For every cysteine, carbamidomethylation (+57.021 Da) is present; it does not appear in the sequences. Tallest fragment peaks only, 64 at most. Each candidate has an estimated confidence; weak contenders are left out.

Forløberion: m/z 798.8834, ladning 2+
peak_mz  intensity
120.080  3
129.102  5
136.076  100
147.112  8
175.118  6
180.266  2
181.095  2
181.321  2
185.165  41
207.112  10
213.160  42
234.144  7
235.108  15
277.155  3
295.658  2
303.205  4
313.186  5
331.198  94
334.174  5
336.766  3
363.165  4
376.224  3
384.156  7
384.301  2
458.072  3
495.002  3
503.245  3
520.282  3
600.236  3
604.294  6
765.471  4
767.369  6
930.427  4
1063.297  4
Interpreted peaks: y1 +K at 147.112 | y2 +S at 234.144 | y3 +P at 331.198 | y5 +GD at 503.245 | y6 +T at 604.294 | y8 +YY at 930.427 | b2 +VL at 213.160 | b3 +Y at 376.224 | y1-H2O at 129.102 | y3-H2O at 313.186 | a2 at 185.165 | int. YA-CO at 207.112 | int. YA at 235.108 | int. LY at 277.155 | int. YGY at 384.156 | immonium Y at 136.076
First choice: VLYAYGYYTGDPSK (confidence 99%)
Molecular formula: C76H105N15O23 | Precursor mass error: +0.9 ppm | Explained intensity: 85% | Bonds covered: 8 of 13 | Protein match: Glutathione S-transferase 3, mitochondrial (Mgst3, Q9CPU4) | Protein positions: 98-111 | Organism: Mus musculus | Neutral mass: 1595.752 Da | Order taken from the database: V1-L2, A4-G6, G10-D11

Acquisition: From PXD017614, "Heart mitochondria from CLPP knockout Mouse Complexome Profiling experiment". Species of origin: Mus musculus. The sample: material: heart mitochondria; extract: digitonin, BN-PAGE gel slices. The sample was digested using trypsin. The mass spectrometer used for acquisition was Q Exactive. Peaks come from MaxQuant's processed lists, in which most multiply charged fragments are given as 1+.